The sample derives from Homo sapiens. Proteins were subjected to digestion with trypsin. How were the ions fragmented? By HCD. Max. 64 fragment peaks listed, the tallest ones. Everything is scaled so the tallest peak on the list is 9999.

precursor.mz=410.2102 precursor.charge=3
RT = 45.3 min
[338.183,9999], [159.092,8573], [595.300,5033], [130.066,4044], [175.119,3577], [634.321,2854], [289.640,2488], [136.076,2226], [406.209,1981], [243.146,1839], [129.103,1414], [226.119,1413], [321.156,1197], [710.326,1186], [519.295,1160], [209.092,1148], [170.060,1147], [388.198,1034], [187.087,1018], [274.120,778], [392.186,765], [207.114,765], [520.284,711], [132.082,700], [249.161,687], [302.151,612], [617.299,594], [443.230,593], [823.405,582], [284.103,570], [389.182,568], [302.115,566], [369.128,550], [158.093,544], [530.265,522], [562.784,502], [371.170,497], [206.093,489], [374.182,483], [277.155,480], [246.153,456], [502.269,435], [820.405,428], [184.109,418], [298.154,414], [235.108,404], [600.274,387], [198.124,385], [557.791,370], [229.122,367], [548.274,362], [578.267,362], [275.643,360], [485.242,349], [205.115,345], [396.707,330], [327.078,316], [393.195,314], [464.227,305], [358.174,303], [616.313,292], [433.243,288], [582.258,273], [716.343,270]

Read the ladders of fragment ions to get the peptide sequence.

The precursor m/z of 410.2102 at charge 3+ translates to a neutral mass of 1227.609 Da.

The y ions, taken from the C-terminus, build up from water plus a proton (19.018):
y1 175.119: +156.101 = R
y2 338.183: +163.064 = Y
y4 595.300: +257.117 = maybe A + W, or E + Q; order not shown
y5 710.326: +115.026 = D
y6 823.405: +113.079 = L/I
Beyond the last y ion, up to the whole peptide (MH+): 405.21 = a gap of unknown composition

b series read N-terminus first; origin at a proton (1.007):
b2 243.146: +242.139 = maybe E + L/I, or K + N; order not shown
b3 406.209: +163.063 = Y
b4 519.295: +113.086 = L/I
b5 634.321: +115.026 = D
b6 820.405: +186.084 = W
Remaining mass between the last b ion and MH+ - H2O: 390.20 = a gap of unknown composition

Joining the ladders at b 820.405 and y 338.183: 71.04 = A

Partial sequence: <gap 242.139>YLDWAYR. Any L could be I.

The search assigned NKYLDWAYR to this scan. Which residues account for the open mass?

- NK: calculated 242.138, observed 242.139
Peptide mass: 1227.604 Da (calculated).

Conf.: 0.99
Assigned peaks:
136.076	immonium Y
158.093	y1-17
159.092	immonium W
175.119	y1
205.115	y3^2+
207.114	internal-AY-28
226.119	b2-17
235.108	internal-AY
243.146	b2
249.161	internal-YL-28
274.120	internal-DW-28
277.155	internal-YL
289.640	y4-17^2+
298.154	y4^2+
302.115	internal-DW
321.156	y2-17
338.183	y2
388.198	b3-18
389.182	b3-17
392.186	internal-YLD
406.209	b3
502.269	b4-17
519.295	b4
557.791	y8^2+
595.300	y4
616.313	b5-18
617.299	b5-17
634.321	b5
710.326	y5
820.405	b6
823.405	y6